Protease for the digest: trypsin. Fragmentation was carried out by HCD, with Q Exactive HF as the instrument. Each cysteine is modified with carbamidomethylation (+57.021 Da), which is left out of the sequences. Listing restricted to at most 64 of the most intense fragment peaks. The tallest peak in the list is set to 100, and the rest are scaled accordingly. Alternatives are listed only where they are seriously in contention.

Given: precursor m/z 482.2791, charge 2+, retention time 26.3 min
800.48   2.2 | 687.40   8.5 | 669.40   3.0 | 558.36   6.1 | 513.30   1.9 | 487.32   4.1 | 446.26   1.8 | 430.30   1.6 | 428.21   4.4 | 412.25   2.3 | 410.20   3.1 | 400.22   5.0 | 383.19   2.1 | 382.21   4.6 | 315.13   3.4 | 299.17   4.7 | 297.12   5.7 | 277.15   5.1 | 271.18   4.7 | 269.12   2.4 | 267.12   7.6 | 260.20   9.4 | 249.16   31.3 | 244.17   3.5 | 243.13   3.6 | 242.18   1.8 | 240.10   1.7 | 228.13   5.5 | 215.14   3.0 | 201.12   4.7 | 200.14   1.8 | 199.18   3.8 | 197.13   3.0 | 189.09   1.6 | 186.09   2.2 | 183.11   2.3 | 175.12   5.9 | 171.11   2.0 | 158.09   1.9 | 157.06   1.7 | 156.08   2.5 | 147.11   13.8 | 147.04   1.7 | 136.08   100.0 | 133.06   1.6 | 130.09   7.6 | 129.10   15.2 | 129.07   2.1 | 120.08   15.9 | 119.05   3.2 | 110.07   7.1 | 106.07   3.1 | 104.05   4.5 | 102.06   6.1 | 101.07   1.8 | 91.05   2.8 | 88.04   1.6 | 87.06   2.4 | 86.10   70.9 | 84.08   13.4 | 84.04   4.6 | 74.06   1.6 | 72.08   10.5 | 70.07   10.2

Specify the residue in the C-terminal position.
Lysine, written K.

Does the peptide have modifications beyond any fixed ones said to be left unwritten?
None.

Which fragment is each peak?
{"147.11": "y1", "260.20": "y2", "430.30": "y4", "487.32": "y5", "244.17": "y5(2+)", "558.36": "y6", "687.40": "y7", "800.48": "y8", "277.15": "b2", "129.10": "y1-18", "130.09": "y1-17", "242.18": "y2-18", "249.16": "a2", "101.07": "int(AG-28)", "129.07": "int(AG)", "171.11": "int(GL)", "186.09": "int(AGG)", "215.14": "int(LE-28)", "228.13": "int(GGL)", "243.13": "int(LE)", "299.17": "int(AGGL)", "315.13": "int(EAGG)", "84.04": "imm(E-18)", "84.08": "imm(K-17)", "86.10": "imm(L/I)", "102.06": "imm(E)", "136.08": "imm(Y)"}

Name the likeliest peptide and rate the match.
YLEAGGLLK 99%

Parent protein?
Aconitate hydratase (PF3D7_1342100, Q8IDR8), residues 495 to 503.